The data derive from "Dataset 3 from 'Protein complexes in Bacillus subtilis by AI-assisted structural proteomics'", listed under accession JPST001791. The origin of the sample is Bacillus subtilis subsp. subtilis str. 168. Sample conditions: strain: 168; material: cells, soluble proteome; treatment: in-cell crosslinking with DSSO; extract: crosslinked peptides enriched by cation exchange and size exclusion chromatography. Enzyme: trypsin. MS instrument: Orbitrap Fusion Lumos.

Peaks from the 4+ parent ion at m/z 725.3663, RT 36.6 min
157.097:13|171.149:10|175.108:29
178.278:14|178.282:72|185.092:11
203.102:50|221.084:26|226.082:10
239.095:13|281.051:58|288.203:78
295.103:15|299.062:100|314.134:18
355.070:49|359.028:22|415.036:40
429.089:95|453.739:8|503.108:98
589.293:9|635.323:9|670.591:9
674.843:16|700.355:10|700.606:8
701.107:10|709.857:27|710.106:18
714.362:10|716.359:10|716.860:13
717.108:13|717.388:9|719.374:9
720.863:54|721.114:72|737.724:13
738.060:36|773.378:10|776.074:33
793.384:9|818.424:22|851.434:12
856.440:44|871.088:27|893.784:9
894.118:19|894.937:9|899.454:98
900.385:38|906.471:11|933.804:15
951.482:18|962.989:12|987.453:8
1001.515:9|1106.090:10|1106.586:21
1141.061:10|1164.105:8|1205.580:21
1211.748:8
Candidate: TTENQNPLVLDKNEEISQQKADDIR
Certainty: 90%
Modified residues: none
Molecular formula: C120H200N36O47
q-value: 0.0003
From protein: Uncharacterized protein YceH (yceH, O34833)
Location: 2-26
Protein's organism: Bacillus subtilis
Residues the ladder does not order: Q5-N6, P7-V9, D11-K12, E14-Q19, A21-D23, I24-R25
Peak annotations: 288.203 is y2, 589.293 is y5, 717.388 is y6, 716.359 is y12++, 773.378 is y13++, 894.937 is y15++, 951.482 is y16++, 1106.090 is y19++, 737.724 is y19+++, 818.424 is y21+++, 856.440 is y22+++, 899.454 is y23+++, 674.843 is y23++++, 203.102 is b2, 871.088 is b23+++, 700.355 is y6-NH3, 185.092 is b2-H2O, 314.134 is b3-H2O, 175.108 is a2, 720.863 is parent-H2O++++, 721.114 is parent-NH3++++, 716.860 is y12++ M+1, 1106.586 is y19++ M+1